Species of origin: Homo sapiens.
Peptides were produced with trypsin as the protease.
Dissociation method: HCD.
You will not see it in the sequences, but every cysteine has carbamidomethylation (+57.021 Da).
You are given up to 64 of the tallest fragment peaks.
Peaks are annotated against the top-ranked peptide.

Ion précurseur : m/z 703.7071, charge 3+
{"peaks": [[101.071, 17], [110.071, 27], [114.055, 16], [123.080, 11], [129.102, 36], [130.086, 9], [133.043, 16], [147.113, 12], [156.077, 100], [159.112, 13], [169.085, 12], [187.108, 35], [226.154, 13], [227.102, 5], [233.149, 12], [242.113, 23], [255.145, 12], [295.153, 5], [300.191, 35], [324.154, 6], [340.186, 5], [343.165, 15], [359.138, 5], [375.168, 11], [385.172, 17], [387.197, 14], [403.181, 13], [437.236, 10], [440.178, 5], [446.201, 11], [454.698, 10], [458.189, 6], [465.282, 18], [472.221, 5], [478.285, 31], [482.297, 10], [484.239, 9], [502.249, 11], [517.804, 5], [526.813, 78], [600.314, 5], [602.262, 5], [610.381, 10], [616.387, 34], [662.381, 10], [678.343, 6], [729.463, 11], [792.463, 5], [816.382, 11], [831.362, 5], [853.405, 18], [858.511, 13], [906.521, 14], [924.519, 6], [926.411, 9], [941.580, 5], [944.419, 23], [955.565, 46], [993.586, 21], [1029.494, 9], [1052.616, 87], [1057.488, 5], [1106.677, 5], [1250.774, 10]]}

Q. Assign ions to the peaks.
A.
1052.616 → y9
526.813 → y9++
955.565 → y8
129.102 → y1-H2O
616.387 → y5
478.285 → y8++
242.113 → b2
944.419 → b8
101.071 → immonium Q
133.043 → immonium C(cam)
114.055 → b1
343.165 → b3
858.511 → y7
147.113 → y1
729.463 → y6
375.168 → TCI internal
437.236 → IPPE internal
926.411 → b8-H2O
130.086 → y1-NH3
458.189 → b4
324.154 → PPE internal
440.178 → b4-H2O
359.138 → PTC internal
517.804 → y9-H2O++
472.221 → PTCI internal
340.186 → PEL internal
1057.488 → b9

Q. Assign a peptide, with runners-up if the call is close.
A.
* [Acetyl]-AQTDKPTCIPPELPKMLK [99%]

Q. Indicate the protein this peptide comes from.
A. Ropporin-1A (ROPN1, Q9HAT0), residues 2 to 19 (not unique: other genes encoding it, 1).

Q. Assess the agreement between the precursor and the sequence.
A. The expected m/z is 703.7076, making the error -0.7 ppm.